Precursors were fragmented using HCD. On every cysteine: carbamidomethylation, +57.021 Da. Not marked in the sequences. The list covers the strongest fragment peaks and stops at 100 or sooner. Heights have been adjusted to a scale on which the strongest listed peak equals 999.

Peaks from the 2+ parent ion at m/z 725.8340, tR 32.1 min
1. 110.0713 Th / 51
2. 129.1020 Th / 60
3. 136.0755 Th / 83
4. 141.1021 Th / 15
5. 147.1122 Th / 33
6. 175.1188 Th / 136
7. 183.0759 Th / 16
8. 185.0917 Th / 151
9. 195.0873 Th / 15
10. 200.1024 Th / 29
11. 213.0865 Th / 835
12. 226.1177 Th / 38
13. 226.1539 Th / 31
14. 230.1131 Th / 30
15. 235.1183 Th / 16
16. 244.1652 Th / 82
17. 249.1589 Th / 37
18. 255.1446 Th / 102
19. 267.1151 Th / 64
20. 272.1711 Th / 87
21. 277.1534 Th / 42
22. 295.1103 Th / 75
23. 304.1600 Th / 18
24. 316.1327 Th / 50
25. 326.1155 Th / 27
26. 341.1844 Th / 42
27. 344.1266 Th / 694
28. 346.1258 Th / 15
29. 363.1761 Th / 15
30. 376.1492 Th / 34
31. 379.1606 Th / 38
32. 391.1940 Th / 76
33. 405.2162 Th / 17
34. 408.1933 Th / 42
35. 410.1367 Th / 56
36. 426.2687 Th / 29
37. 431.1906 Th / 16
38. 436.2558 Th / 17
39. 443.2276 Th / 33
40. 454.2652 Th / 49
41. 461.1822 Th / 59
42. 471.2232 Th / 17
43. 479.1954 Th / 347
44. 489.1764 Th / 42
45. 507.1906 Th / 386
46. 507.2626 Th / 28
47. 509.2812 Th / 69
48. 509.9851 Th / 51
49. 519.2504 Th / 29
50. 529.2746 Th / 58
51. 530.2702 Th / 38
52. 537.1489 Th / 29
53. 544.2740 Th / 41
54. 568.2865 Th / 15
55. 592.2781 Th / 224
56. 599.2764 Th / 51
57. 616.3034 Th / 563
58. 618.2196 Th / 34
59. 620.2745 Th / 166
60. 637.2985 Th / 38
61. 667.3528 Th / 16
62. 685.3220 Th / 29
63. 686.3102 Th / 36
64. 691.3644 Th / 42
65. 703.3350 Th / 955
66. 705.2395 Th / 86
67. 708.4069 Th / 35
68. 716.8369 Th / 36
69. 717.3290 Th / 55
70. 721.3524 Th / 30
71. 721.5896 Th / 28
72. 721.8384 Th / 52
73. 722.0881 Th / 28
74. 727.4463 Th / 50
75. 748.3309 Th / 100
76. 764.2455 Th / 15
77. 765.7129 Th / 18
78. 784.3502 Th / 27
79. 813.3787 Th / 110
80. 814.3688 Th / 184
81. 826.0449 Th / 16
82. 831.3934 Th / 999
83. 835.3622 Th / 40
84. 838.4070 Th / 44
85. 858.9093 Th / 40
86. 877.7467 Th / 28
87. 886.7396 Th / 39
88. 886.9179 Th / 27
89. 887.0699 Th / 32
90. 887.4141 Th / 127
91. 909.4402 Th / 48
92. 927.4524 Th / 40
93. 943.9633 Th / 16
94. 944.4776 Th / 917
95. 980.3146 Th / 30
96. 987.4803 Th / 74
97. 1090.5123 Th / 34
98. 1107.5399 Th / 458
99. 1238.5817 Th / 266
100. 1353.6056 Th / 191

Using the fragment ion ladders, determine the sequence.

Given a precursor m/z of 725.8340 and a charge of 2+, the neutral mass equals 1449.653 Da.

The y ladder begins at 19.018 (water plus a proton) and is read from the C-terminus:
y1 175.1188: +156.1010 = R
y2 304.1600: +129.0412 = E
y3 391.1940: +87.0340 = S
y4 519.2504: +128.0564 = Q
y5 616.3034: +97.0530 = P
y6 703.3350: +87.0316 = S
y7 831.3934: +128.0584 = Q
y8 944.4776: +113.0842 = L/I
y9 1107.5399: +163.0623 = Y
y10 1238.5817: +131.0418 = M
y11 1353.6056: +115.0239 = D
Gap from the last y ion to MH+: 97.06 = P

b ions, from the N-terminus, starting at a proton (1.007):
b2 213.0865: +212.0792 = a gap consistent with D + P
b3 344.1266: +131.0401 = M
b4 507.1906: +163.0640 = Y
b5 620.2745: +113.0839 = L/I
b6 748.3309: +128.0564 = Q
b7 835.3622: +87.0313 = S

So the match is PDMYLQSPQSER, and its mass works out to 1449.656 Da. The mass differences alone cannot distinguish L from I.

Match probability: 0.99
Matched peaks: 136.0755: imm(Y) | 175.1188: y1 | 185.0917: a2 | 213.0865: b2 | 226.1177: int. PQ | 249.1589: int. YL-CO | 267.1151: int. MY-CO | 277.1534: int. YL | 295.1103: int. MY | 304.1600: y2 | 316.1327: a3 | 326.1155: b3-H2O | 344.1266: b3 | 391.1940: y3 | 408.1933: int. MYL | 410.1367: int. DMY | 479.1954: a4 | 489.1764: b4-H2O | 507.1906: b4 | 519.2504: y4 | 592.2781: a5 | 599.2764: y5-NH3 | 616.3034: y5 | 620.2745: b5 | 685.3220: y6-H2O | 686.3102: y6-NH3 | 703.3350: y6 | 748.3309: b6 | 813.3787: y7-H2O | 814.3688: y7-NH3 | 831.3934: y7 | 835.3622: b7 | 927.4524: y8-NH3 | 944.4776: y8 | 1090.5123: y9-NH3 | 1107.5399: y9 | 1238.5817: y10 | 1353.6056: y11